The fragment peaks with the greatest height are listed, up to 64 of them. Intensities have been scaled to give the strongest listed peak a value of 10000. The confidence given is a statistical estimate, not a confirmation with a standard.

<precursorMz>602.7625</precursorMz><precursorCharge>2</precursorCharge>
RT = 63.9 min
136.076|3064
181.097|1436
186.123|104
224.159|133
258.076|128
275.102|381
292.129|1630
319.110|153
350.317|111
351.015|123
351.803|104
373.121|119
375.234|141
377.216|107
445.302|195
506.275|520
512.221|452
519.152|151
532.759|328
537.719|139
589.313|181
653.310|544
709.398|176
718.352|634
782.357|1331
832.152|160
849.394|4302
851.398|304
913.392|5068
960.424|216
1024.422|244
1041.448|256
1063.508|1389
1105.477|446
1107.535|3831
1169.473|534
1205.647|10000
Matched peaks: 375.234 [y3 +RSL], 506.275 [y4 +M], 653.310 [y5 +M[Oxidation]], 782.357 [y6 +E], 913.392 [y7 +M], 1041.448 [y8 +Q], 292.129 [b2 +YQ], 589.313 [y5-CH4SO], 718.352 [y6-CH4SO], 849.394 [y7-CH4SO], 1024.422 [y8-NH3], 512.221 [y8-H2O++], 275.102 [b2-NH3], 136.076 [Imm-Y]
Peptide: YQMEM[Oxidation]MRSL
Certainty: 98%
Error: +1.5 ppm | Intensity explained: 48% | Bonds covered: 6 of 8 | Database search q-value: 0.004 | Protein match: Eukaryotic translation initiation factor 3 subunit H (EIF3H, O15372) | Residues: 99-107 | Taxon: Homo sapiens

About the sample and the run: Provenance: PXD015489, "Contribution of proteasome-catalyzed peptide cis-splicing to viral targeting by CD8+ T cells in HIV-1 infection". The sample was prepared from Homo sapiens. Sample conditions: strain: CD4.221 HLA-C*03:03 transfectant; material: B cell line cells; treatment: HIV-1 NL4-3 infection; extract: HLA class I-bound peptides (W6/32 immunoprecipitation). There was no protease digestion in this experiment. Acquisition was done on Orbitrap Fusion Lumos.